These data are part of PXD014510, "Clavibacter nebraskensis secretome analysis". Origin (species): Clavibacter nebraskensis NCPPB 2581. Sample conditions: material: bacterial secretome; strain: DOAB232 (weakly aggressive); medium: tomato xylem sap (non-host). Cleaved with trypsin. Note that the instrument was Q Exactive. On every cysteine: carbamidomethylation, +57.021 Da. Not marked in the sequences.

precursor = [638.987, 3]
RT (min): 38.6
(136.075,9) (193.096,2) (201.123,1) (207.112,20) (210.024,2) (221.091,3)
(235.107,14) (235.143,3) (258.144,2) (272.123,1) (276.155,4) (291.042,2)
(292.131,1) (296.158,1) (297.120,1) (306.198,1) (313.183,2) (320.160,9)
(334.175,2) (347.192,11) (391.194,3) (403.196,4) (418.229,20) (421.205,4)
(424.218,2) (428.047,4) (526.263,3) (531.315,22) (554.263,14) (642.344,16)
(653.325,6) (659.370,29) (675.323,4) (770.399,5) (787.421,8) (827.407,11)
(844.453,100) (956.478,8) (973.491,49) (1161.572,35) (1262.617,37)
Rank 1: AYVGYVTSTEGQQLAAEK
Match probability: 0.99
Modified residues: none; Calculated mass: 1913.9371 Da; Matched intensity: 91%; From protein: Phosphate-binding protein (pstS, A0AAI8ZK21); Position in protein: 326-343; Stretches of unproven order: A1-Y2, S8-T9, E17-K18
Matched peaks: 276.155: y2, 347.192: y3, 418.229: y4, 531.315: y5, 659.370: y6, 787.421: y7, 844.453: y8, 973.491: y9, 1161.572: y11, 1262.617: y12, 235.107: b2, 334.175: b3, 391.194: b4, 554.263: b5, 653.325: b6, 258.144: y2-H2O, 642.344: y6-NH3, 770.399: y7-NH3, 207.112: a2, 526.263: a5, 193.096: GY-CO internal, 201.123: VT internal, 221.091: GY internal, 272.123: AAE internal, 313.183: QLA internal, 320.160: YVG internal, 421.205: GYVT internal, 136.075: imm(Y)